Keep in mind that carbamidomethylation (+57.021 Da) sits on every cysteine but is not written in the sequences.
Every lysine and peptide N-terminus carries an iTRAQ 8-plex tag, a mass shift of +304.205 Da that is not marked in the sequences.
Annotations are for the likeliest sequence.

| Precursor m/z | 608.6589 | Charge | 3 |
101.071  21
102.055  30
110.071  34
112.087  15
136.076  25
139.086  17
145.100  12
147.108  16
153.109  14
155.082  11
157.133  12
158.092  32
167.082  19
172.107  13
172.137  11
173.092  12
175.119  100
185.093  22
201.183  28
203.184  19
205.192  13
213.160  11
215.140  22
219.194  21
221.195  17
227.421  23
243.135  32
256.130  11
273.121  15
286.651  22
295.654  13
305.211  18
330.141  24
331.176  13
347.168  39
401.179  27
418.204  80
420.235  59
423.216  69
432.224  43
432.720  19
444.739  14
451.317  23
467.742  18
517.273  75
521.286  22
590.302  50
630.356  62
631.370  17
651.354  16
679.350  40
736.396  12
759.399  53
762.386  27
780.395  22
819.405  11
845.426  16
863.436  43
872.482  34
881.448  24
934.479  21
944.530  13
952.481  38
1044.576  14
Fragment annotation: 175.119 = y1, 347.168 = y3, 418.204 = y4, 517.273 = y5, 630.356 = y6, 759.399 = y7, 872.482 = y8, 1044.576 = y10, 420.235 = b1, 521.286 = b2, 679.350 = b4, 780.395 = b5, 881.448 = b6, 952.481 = b7, 158.092 = y1-NH3, 273.121 = y2-NH3, 330.141 = y3-NH3, 401.179 = y4-NH3, 590.302 = b3-H2O, 762.386 = b5-H2O, 863.436 = b6-H2O, 934.479 = b7-H2O, 155.082 = internal AT-H2O, 173.092 = internal AT, 213.160 = internal LV, 215.140 = internal LE-CO, 243.135 = internal LE, 102.055 = imm. E, 112.087 = imm. R-NH3, 305.211 = cleaved tag
Proposed peptide: DTSATTALELVAGDR
Probability: 99%
Mods: only the fixed ones
Calculated mass: 1822.9579 Da
Matched intensity: 61%
Order taken from the database: S3-A4, G13-D14

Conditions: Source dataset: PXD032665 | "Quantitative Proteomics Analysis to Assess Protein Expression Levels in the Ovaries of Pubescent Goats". The sample originates from Capra hircus. Sample details: strain: Anhui white goat; material: ovary; itraq mix: prepubertal and pubertal ovaries. Digested with trypsin. Analysis was carried out on Q Exactive HF.